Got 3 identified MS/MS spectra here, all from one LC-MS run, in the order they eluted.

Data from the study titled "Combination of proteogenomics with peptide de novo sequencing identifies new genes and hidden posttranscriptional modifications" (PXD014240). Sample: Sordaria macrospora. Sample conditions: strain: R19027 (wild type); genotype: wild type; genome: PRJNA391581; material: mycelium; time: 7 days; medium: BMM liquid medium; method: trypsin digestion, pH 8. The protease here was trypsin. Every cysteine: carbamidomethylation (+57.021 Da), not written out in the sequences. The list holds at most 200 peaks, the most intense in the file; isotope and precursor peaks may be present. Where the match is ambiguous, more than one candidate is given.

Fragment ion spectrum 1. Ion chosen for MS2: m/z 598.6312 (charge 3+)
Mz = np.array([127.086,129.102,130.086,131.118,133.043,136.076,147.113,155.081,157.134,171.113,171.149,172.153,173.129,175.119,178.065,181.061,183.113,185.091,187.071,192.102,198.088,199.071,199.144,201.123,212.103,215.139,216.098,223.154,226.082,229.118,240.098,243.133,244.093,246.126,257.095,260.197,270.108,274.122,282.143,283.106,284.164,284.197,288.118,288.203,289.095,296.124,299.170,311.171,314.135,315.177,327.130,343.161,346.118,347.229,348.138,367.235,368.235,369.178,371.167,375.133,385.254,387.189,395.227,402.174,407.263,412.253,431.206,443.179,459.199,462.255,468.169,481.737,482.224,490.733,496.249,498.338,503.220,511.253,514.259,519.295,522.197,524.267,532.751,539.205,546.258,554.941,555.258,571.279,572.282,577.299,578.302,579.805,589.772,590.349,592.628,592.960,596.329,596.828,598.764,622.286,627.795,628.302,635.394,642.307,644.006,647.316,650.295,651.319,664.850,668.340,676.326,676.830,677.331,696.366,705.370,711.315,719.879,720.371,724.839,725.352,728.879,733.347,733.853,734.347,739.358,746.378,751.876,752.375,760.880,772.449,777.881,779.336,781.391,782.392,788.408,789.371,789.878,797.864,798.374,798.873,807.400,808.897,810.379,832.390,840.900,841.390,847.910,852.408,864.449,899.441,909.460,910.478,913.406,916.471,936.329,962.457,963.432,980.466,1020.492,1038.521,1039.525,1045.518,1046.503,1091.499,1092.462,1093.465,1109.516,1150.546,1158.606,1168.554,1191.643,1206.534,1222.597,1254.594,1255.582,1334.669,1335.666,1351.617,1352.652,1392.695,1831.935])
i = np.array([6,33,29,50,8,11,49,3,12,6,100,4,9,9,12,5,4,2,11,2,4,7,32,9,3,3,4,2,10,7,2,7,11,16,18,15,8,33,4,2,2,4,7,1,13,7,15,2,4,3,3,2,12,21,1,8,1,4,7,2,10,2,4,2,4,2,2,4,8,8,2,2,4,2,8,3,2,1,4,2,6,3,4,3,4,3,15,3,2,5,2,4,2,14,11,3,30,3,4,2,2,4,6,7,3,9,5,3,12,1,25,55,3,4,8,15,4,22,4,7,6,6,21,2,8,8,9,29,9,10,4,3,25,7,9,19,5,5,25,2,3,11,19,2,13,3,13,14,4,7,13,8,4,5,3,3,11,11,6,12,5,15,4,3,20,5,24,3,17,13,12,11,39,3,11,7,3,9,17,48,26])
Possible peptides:
#1 LCQGLLEQM[Oxidation]DKDSIK [0.99]
Intensity explained: 34%
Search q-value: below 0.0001
Source protein: Glutamate decarboxylase (SMACR_12755, A0A8S8ZNC3)
Residues: 466-480
Ions assigned:
147.113  y1
260.197  y2
347.229  y3
462.255  y4
590.349  y5
705.370  y6
852.408  y7
980.466  y8
490.733  y8 2+
1109.516  y9
555.258  y9 2+
1222.597  y10
668.340  y11 2+
1392.695  y12
760.880  y13 2+
840.900  y14 2+
274.122  b2
402.174  b3
459.199  b4
129.102  y1-H2O
130.086  y1-NH3
788.408  y7-CH4SO
916.471  y8-CH4SO
962.457  y8-H2O
963.432  y8-NH3
481.737  y8-H2O 2+
482.224  y8-NH3 2+
1045.518  y9-CH4SO
1091.499  y9-H2O
546.258  y9-H2O 2+
728.879  y13-CH4SO 2+
751.876  y13-H2O 2+
752.375  y13-NH3 2+
808.897  y14-CH4SO 2+
832.390  y14-NH3 2+
246.126  a2
431.206  a4
577.299  precursor-CH4SO 3+
592.628  precursor-H2O 3+
284.197  internal-GLL
299.170  internal-QGL
346.118  internal-CQG
412.253  internal-QGLL
133.043  imm C(cam)
592.960  precursor-H2O 3+ isotope

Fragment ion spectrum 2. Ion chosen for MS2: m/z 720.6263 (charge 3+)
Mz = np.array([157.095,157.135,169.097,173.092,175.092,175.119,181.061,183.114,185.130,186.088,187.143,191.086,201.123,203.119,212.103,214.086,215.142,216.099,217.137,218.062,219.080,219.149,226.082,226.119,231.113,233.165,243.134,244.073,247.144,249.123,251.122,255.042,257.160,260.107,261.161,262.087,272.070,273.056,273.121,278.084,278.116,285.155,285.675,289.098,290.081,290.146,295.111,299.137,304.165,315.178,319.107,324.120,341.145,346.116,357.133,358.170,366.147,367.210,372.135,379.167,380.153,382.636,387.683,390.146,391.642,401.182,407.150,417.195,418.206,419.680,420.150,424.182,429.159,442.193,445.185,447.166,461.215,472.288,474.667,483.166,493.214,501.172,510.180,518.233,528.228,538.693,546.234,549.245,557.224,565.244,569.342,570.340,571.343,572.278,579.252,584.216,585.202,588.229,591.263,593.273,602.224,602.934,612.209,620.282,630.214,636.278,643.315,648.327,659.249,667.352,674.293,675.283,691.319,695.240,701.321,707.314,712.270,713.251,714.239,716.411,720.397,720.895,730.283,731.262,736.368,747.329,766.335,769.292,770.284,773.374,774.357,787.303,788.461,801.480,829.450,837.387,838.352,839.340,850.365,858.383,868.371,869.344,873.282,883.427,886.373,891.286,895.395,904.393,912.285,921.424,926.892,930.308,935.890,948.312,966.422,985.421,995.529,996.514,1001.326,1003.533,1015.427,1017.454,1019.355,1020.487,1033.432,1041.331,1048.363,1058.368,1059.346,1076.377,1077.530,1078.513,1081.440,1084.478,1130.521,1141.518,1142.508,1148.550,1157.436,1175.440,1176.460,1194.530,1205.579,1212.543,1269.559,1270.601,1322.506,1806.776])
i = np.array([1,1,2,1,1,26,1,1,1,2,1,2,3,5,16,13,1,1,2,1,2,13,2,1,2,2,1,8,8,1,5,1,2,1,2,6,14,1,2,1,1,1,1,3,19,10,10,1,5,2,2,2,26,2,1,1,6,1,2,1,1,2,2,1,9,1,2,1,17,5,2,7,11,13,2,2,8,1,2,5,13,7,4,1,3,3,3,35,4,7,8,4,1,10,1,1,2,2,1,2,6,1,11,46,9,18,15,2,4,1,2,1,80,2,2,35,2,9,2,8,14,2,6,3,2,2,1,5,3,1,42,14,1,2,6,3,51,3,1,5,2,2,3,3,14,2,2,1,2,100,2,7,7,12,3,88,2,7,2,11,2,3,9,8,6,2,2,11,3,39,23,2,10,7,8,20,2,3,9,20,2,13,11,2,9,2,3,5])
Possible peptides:
#1 ECPNETCGAGVFM[Oxidation]AAMQDR [0.99]
Intensity explained: 68%
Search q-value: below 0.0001
Source protein: Ubiquitin-like domain-containing protein (SMACR_06073, A0A8S8ZHF3)
Residues: 120-138
Ions assigned:
175.119  y1
290.146  y2
418.206  y3
549.245  y4
620.282  y5
691.319  y6
838.352  y7
419.680  y7 2+
985.421  y8
493.214  y8 2+
1084.478  y9
1141.518  y10
1212.543  y11
1269.559  y12
935.890  y17 2+
290.081  b2
501.172  b4
630.214  b5
731.262  b6
891.286  b7
948.312  b8
1019.355  b9
1076.377  b10
1175.440  b11
1322.506  b12
273.121  y2-NH3
401.182  y3-NH3
674.293  y6-NH3
774.357  y7-CH4SO
387.683  y7-CH4SO 2+
921.424  y8-CH4SO
461.215  y8-CH4SO 2+
1020.487  y9-CH4SO
1148.550  y11-CH4SO
1194.530  y11-H2O
1205.579  y12-CH4SO
1806.776  y17-CH4SO
926.892  y17-H2O 2+
272.070  b2-H2O
483.166  b4-H2O
612.209  b5-H2O
713.251  b6-H2O
714.239  b6-NH3
873.282  b7-H2O
930.308  b8-H2O
1001.326  b9-H2O
1058.368  b10-H2O
1059.346  b10-NH3
1157.436  b11-H2O
262.087  a2
602.224  a5
186.088  internal-GAG
191.086  internal-M[Oxidation]A-CO
212.103  internal-PN
219.080  internal-M[Oxidation]A
219.149  internal-VF-CO
247.144  internal-VF
260.107  internal-MQ
285.155  internal-GAGV
289.098  internal-CGA
295.111  internal-FM[Oxidation]
304.165  internal-GVF
319.107  internal-TCG
341.145  internal-PNE
346.116  internal-CGAG
366.147  internal-FM[Oxidation]A
372.135  internal-CPN
390.146  internal-TCGA
442.193  internal-PNET

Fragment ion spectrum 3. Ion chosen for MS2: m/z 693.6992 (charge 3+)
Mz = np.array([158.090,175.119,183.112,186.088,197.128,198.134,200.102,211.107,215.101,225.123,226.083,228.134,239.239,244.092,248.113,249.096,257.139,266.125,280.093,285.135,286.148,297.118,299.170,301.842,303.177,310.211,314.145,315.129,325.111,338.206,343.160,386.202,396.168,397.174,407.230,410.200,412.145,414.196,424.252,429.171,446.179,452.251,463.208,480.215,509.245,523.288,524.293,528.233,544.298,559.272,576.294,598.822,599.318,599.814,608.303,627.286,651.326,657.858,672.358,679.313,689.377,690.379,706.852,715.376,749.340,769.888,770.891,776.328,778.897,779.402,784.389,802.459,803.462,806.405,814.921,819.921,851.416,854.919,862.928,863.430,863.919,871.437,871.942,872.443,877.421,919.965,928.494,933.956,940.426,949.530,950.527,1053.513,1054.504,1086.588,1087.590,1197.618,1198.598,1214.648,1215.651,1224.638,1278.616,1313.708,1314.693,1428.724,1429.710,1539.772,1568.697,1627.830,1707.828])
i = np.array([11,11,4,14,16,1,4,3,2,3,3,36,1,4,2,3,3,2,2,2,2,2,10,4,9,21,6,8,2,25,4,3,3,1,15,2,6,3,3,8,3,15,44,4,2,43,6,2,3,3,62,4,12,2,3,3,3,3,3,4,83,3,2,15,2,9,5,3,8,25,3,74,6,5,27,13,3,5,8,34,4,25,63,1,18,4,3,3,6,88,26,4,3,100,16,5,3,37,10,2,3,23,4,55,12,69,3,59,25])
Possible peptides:
#1 [Gln->pyro-Glu]-QLINAQDVQHFLLLCQR [0.99]
Intensity explained: 74%
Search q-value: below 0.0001
Source protein: Fatty acid synthase subunit beta (SMACR_00840, A0A8S8ZKQ6)
Residues: 1007-1023
Ions assigned:
175.119  y1
303.177  y2
463.208  y3
576.294  y4
689.377  y5
802.459  y6
949.530  y7
1086.588  y8
1214.648  y9
1313.708  y10
1428.724  y11
778.897  y12 2+
1627.830  y13
871.437  y14 2+
225.123  b2
338.206  b3
452.251  b4
523.288  b5
158.090  y1-NH3
286.148  y2-NH3
446.179  y3-NH3
559.272  y4-NH3
672.358  y5-NH3
1197.618  y9-NH3
599.318  y9-NH3 2+
1539.772  y12-NH3
769.888  y12-H2O 2+
862.928  y14-NH3 2+
749.340  b7-NH3
197.128  a2
310.211  a3
424.252  a4
186.088  internal-NA
200.102  internal-AQ
215.101  internal-DV
228.134  internal-IN
244.092  internal-QD
257.139  internal-HF-CO
266.125  internal-QH
285.135  internal-HF
299.170  internal-INA
314.145  internal-NAQ
315.129  internal-AQD
343.160  internal-QDV
414.196  internal-AQDV
429.171  internal-NAQD
198.134  a2 isotope
524.293  b5 isotope
599.814  y9-NH3 2+ isotope
690.379  y5 isotope
803.462  y6 isotope
950.527  y7 isotope
1087.590  y8 isotope
1215.651  y9 isotope